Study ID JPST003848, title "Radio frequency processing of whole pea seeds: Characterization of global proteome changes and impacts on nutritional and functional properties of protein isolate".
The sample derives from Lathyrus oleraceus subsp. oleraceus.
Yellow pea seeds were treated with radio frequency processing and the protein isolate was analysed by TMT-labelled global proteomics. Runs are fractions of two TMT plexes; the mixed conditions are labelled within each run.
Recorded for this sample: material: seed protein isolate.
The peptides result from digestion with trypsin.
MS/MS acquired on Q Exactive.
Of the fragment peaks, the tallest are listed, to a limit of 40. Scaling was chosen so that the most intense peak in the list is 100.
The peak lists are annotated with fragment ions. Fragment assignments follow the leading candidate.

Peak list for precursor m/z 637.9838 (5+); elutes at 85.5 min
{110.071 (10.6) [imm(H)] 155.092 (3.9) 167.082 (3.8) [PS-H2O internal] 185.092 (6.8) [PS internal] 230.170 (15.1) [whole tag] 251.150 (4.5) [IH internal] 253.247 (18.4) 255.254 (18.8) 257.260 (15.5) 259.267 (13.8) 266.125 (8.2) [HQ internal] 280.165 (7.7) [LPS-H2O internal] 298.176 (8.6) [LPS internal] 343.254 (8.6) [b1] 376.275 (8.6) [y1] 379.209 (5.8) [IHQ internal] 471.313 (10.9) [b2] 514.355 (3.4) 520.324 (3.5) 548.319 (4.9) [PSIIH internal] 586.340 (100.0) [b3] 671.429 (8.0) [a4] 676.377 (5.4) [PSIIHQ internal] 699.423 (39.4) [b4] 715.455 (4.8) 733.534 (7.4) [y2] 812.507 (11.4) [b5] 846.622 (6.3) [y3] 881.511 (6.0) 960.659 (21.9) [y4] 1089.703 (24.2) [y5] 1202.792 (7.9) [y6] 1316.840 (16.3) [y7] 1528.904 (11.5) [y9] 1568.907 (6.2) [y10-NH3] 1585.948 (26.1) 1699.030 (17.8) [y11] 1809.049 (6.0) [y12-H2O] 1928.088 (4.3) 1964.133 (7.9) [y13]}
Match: [TMT6plex]-LQDILPSIIHQLGPDNLENLK[TMT6plex]K[TMT6plex]
Certainty: 99%
Lower-ranked matches: none found
PTMs: a TMT 6/10/11-plex tag on the N-terminus, a TMT 6/10/11-plex tag on K21 and a TMT 6/10/11-plex tag on K22; Formula: C136[13C]12H248N33[15N]3O40; Calculated mass: 3184.8792 Da; Precursor mass error: +1.1 ppm; Share of listed intensity explained: 77%; Precursor neutral mass: 3184.883 Da; Order not shown by the fragments: P6-I9, H10-Q11, L12-G13, P14-D15